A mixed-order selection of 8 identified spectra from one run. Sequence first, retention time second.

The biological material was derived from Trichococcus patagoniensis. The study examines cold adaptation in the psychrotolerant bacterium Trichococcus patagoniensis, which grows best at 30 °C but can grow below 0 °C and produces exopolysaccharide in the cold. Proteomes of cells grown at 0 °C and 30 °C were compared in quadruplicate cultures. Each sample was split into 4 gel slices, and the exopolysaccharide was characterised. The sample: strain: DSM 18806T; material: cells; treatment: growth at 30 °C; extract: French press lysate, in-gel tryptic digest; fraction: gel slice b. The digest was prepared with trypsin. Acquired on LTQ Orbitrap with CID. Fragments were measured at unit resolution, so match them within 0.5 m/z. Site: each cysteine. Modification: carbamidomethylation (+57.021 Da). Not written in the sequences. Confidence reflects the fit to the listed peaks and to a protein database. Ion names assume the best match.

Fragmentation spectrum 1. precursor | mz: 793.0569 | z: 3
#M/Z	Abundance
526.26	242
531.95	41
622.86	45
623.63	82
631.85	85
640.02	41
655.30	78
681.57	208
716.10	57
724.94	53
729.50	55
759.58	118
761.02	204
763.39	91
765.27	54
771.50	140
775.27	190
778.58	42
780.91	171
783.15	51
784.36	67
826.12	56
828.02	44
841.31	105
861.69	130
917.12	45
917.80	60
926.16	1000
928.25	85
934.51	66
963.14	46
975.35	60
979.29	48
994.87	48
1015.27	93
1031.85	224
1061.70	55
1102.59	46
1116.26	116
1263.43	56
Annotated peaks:
526.26: y5
655.30: y6 +E
841.31: y8 +DA
928.25: y9 +S
1015.27: y10 +S
1263.43: b11
681.57: b12^2 +V
861.69: b16^2
926.16: b17^2 +E
1031.85: b19^2 +PN
1116.26: b21^2 +PA
784.36: y16-H2O^2
775.27: b6-NH3
623.63: b11-H2O^2 or b11-NH3^2
Assignment: RYELTEVAVSDVSSDAEPNPAK
Assignment confidence: very high
RT: 29.3 min

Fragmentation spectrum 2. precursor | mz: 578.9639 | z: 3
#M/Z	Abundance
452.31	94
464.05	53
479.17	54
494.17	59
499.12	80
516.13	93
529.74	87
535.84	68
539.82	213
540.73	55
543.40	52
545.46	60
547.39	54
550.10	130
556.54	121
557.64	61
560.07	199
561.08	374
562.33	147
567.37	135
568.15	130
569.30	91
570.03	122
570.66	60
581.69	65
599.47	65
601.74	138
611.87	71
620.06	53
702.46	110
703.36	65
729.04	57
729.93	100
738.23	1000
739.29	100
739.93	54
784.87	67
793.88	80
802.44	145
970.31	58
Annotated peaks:
545.46: y9^2
601.74: y10^2 +I
738.23: y13^2 +ASD
802.44: y14^2 +Q
452.31: b8^2
516.13: b5-NH3
Assignment: MQASDIEQVLTDKTR
Assignment confidence: very high
RT: 34.4 min

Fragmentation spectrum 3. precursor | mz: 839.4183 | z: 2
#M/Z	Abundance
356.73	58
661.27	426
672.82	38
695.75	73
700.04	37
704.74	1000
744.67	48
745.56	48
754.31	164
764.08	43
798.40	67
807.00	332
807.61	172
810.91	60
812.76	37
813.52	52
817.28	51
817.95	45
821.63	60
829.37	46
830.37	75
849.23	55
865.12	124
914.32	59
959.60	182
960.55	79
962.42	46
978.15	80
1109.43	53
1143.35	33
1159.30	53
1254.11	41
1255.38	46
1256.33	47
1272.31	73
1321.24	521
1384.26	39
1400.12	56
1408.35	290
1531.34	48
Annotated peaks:
764.08: y6
865.12: y7 +T
978.15: y8 +L
1109.43: y9 +M
1321.24: y11 +PD
661.27: y11^2
1408.35: y12 +S
704.74: y12^2
754.31: y13^2 +V
810.91: y14^2 +L
700.04: b7
914.32: b9 +LT
1143.35: b11 +ND
1256.33: b12 +I
1384.26: b13 +Q
1531.34: b14 +M(ox)
830.37: p-H2O^2
Assignment: GLVSPDMLTNDIQM(ox)K
Assignment confidence: high
RT: 35.1 min

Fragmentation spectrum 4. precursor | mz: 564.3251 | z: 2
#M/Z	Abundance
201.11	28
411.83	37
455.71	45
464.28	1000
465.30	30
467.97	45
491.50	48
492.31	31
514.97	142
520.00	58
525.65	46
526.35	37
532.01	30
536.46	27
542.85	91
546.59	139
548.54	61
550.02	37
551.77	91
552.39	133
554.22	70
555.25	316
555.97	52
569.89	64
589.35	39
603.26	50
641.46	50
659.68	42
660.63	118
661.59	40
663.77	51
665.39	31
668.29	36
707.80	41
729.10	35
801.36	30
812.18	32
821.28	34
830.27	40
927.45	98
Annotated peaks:
589.35: y5
830.27: y8 +AVA
927.45: y9 +P
464.28: y9^2
514.97: y10^2 +T
201.11: b2 +VT
668.29: b7
555.25: p-H2O^2
Assignment: VTPAVAEKANK
Assignment confidence: very high
RT: 8.8 min

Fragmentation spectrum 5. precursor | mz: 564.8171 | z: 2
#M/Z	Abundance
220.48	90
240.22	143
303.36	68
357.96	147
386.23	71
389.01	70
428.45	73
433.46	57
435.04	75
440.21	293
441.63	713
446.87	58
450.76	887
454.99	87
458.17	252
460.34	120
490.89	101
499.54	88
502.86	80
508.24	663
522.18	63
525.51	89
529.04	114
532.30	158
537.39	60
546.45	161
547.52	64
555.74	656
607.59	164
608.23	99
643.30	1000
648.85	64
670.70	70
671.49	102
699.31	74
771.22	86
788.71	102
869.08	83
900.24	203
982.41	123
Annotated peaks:
458.17: y4
643.30: y6 +GQ
771.22: y7 +K
386.23: y7^2
900.24: y8 +E
450.76: y8^2
508.24: y9^2 +D
357.96: b3 +LDE
869.08: b8
982.41: b9 +L
440.21: y4-H2O
441.63: y8-H2O^2
555.74: p-H2O^2
Assignment: LDEKGQPTLK
Assignment confidence: very high
RT: 12.2 min

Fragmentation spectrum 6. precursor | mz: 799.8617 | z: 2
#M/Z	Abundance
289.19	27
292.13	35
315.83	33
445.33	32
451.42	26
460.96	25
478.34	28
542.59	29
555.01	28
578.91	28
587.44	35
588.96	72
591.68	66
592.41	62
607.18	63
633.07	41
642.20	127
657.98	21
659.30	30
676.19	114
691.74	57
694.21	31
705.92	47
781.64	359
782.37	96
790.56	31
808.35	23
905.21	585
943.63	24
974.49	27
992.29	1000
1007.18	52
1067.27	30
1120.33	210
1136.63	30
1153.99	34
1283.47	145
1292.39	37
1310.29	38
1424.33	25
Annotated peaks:
289.19: y2 +NR
445.33: y4 +GV
808.35: y7 +TDM(ox)
905.21: y8 +P
992.29: y9 +S
1120.33: y10 +Q
1283.47: y11 +Y
642.20: y11^2
691.74: y12^2 +V
315.83: b3 +ESV
607.18: b5 +YQ
694.21: b6 +S
1007.18: b9 +PTD
1310.29: b12 +M(ox)GV
1424.33: b13 +N
460.96: b4-H2O
588.96: b5-H2O
676.19: b6-H2O
1292.39: b12-H2O
Assignment: ESVYQSPTDM(ox)GVNR
Assignment confidence: very high
RT: 16.4 min

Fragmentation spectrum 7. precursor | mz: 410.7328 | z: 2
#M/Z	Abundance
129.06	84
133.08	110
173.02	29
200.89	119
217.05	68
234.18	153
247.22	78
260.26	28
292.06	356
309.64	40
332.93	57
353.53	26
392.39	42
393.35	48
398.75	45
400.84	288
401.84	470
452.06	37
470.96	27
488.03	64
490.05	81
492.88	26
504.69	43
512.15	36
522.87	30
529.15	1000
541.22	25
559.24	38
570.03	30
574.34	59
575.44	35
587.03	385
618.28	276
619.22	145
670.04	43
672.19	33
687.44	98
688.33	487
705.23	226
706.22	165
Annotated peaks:
133.08: y1 +N
234.18: y2 +T
332.93: y3 +V
529.15: y5 +PV
292.06: b2 +YK
488.03: b4 +PV
587.03: b5 +V
688.33: b6 +T
217.05: y2-NH3
512.15: y5-NH3
559.24: a5
401.84: p-H2O^2
Assignment: YKPVVTN
Assignment confidence: high
RT: 12.4 min

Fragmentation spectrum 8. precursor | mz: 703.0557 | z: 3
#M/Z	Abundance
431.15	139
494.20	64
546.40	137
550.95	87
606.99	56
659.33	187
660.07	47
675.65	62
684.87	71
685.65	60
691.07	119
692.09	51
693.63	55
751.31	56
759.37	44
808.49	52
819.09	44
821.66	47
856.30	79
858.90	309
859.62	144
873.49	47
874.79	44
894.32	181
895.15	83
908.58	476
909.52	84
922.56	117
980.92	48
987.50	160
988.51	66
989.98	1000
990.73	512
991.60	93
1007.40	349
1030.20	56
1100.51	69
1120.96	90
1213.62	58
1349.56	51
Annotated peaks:
431.15: y4
546.40: y5 +D
659.33: y6 +L
873.49: y8 +DV
987.50: y9 +N
494.20: y9^2
1100.51: y10 +L
550.95: y10^2
1213.62: y11 +I
808.49: y15^2
858.90: y16^2 +T
908.58: y17^2 +V
989.98: y18^2 +Y
894.32: b8
1007.40: b9 +I
1349.56: b12 +LND
856.30: y8-NH3
980.92: y18-H2O^2
895.15: b8 isotope
988.51: y9 isotope
Assignment: KYVTDTSVILNDVLDAGKR
Assignment confidence: very high
RT: 41.8 min